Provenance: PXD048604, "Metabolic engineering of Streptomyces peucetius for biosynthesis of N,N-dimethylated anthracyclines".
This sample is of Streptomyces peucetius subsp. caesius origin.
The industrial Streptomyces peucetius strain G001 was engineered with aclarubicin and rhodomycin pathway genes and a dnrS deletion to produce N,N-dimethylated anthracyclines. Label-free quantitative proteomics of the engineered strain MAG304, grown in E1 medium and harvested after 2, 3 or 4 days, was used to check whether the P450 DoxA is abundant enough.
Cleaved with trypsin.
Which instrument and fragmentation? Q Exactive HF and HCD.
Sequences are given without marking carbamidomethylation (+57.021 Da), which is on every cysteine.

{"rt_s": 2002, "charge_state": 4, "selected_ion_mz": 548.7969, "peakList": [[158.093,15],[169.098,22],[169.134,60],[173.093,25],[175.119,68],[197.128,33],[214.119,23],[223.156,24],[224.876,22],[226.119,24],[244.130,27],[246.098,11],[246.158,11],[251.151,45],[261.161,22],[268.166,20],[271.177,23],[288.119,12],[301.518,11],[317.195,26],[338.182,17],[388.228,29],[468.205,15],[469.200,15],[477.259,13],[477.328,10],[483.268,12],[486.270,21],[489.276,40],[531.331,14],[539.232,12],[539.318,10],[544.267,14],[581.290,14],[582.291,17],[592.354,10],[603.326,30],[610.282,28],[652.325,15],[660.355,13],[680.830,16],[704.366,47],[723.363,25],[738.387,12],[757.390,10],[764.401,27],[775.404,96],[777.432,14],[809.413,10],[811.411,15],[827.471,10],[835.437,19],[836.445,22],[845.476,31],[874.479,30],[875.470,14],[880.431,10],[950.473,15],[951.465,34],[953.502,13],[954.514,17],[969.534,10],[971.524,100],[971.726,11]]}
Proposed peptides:
#1 AAAAGCHLLLDKPVATNTAAAR, 0.99
Formula: C93H158N30O29S | Precursor mass error: +2.4 ppm | Intensity explained: 57% | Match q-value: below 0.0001 | Precursor neutral mass: 2191.158 Da | Stretches of unproven order: G5-K12
Explained peaks:
y1: 175.119
y2: 246.158
y3: 317.195
y4: 388.228
y5: 489.276
y6: 603.326
y7: 704.366
y8: 775.404
y9: 874.479
y10: 971.524
y10(2+): 486.270
y18(2+): 954.514
y19(3+): 660.355
b3: 214.119
y1-NH3: 158.093
y8-H2O: 757.390
y10-H2O: 953.502
y10-H2O(2+): 477.259
int PV-CO: 169.134
int AT: 173.093
int PV: 197.128
int HL-CO: 223.156
int DK: 244.130
int HL: 251.151
int PVA: 268.166
int GCHL: 468.205